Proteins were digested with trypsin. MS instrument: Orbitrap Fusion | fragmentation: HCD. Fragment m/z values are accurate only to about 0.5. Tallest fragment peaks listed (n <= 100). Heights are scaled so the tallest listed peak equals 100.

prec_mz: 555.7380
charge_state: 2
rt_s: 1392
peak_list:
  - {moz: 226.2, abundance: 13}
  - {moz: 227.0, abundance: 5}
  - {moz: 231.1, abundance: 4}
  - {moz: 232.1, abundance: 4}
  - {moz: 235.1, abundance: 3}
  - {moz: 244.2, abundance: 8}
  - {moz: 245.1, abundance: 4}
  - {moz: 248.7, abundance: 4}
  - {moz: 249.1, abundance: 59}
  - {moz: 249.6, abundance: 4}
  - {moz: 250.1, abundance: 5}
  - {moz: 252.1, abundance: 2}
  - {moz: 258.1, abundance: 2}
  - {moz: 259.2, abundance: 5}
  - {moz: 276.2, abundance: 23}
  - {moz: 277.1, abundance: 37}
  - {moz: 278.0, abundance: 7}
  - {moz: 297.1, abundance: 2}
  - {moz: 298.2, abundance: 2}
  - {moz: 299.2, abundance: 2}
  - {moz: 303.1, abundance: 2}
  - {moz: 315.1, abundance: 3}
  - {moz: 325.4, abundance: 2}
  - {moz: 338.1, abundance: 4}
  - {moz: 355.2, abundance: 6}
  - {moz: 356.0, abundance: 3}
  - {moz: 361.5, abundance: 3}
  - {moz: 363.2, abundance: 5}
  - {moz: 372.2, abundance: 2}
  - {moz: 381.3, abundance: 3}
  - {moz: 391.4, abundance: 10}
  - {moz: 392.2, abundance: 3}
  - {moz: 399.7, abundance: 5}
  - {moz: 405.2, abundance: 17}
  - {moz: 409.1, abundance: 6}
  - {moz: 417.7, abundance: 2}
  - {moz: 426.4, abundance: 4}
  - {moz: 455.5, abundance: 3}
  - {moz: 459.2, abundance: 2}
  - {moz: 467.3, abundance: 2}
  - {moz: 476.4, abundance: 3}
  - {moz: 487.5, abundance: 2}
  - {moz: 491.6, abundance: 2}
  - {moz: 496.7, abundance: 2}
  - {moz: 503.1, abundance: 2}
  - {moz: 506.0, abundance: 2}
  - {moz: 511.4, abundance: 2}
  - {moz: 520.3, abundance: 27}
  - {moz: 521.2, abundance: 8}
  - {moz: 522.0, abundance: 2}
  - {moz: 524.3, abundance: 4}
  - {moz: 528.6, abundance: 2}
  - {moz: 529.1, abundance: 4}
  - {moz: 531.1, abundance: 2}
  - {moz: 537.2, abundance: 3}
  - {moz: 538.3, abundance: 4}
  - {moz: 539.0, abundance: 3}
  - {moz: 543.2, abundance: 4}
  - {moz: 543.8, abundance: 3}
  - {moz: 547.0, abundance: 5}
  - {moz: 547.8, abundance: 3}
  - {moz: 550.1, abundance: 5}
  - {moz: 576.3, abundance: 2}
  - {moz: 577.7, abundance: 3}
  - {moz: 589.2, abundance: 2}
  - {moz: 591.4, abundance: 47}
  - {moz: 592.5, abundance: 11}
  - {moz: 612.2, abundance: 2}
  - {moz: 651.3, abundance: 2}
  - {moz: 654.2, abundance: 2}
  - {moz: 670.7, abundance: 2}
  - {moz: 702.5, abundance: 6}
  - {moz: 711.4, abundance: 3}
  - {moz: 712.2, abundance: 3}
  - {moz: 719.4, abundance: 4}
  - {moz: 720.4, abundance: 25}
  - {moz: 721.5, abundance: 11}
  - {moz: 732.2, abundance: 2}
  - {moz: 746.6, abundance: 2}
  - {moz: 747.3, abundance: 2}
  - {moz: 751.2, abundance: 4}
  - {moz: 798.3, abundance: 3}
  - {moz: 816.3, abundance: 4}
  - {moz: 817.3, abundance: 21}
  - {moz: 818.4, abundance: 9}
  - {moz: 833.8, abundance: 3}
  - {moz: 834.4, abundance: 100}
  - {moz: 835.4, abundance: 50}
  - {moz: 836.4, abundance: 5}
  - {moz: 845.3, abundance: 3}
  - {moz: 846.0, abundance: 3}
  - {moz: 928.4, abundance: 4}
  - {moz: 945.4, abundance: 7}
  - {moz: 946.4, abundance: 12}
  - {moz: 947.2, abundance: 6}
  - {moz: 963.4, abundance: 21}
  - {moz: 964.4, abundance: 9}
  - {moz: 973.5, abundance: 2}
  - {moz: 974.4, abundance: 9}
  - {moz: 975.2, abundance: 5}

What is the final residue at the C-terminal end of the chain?
R, that is, arginine.

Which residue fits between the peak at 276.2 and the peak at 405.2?
The observed gap, 129.0, agrees with the residue mass of glutamate (E), 129.0.

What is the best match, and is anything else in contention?
FENEADETR [99%]

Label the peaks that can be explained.
249.1	a2
276.2	y2
277.1	b2
363.2	a3
391.4	b3
405.2	y3
520.3	y4 or b4
591.4	y5
592.5	y5 isotope
720.4	y6
721.5	y6 isotope
817.3	b7-H2O
818.4	b7-H2O isotope
834.4	y7
946.4	y8-NH3
963.4	y8
964.4	y8 isotope

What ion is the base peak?
m/z 834.4 represents y7, namely the last 7 residues (NEADETR), charge 1+.

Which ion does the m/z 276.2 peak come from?
The ion y2 gives the peak at m/z 276.2; it corresponds to the last 2 residues (TR), charge 1+.

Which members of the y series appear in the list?
y2, y3, y5, y6, y7 and y8.